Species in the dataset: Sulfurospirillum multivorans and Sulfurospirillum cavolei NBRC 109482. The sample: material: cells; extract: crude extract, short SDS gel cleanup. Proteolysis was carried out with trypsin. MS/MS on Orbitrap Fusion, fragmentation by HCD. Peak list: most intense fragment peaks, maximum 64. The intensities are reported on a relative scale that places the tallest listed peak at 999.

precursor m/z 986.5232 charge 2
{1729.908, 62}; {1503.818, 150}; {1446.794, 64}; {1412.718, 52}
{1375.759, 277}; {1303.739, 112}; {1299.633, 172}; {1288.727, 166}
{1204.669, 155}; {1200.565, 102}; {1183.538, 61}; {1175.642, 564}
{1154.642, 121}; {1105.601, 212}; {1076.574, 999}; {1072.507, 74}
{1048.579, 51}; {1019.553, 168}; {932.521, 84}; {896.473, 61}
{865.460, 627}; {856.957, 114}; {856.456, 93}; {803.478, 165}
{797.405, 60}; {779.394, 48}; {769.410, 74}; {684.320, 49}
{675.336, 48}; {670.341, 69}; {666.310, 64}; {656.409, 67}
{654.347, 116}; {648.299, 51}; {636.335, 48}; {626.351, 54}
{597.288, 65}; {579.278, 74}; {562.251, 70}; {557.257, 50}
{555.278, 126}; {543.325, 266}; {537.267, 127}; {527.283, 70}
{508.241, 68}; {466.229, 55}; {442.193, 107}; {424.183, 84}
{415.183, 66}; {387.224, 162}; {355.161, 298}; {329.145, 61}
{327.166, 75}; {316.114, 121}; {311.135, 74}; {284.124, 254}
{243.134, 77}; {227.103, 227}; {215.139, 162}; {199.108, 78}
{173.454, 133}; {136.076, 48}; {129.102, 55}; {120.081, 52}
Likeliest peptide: ELPEGASLVGSEFIRPSAL, confident, 99%
Mods: none
Formula: C88H142N22O29
Error: +0.3 ppm
Share of listed intensity explained: 70%
Cleavages seen: 13 of 18
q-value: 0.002
From protein: Aldehyde oxidoreductase (SMUL_2101, A0AA86AMD8)
Position in protein: 168-186
Neutral mass: 1971.032 Da
Specificity: one end was not made by the enzyme
Order taken from the database: E1-L2, P3-E4, P16-L19
Matched peaks: 387.224: y4, 543.325: y5, 656.409: y6, 803.478: y7, 932.521: y8, 1019.553: y9, 1076.574: y10, 1175.642: y11, 1288.727: y12, 1375.759: y13, 1446.794: y14, 1503.818: y15, 1729.908: y17, 865.460: y17(2+), 243.134: b2, 597.288: b6, 684.320: b7, 797.405: b8, 896.473: b9, 856.456: y17-H2O(2+), 508.241: b5-H2O, 579.278: b6-H2O, 666.310: b7-H2O, 779.394: b8-H2O, 215.139: a2, 769.410: a8, 199.108: internal PE-CO, 227.103: internal PE, 284.124: internal PEG, 355.161: internal PEGA, 442.193: internal PEGAS, 555.278: internal PEGASL, 120.081: imm F, 856.957: y17-H2O(2+) iso1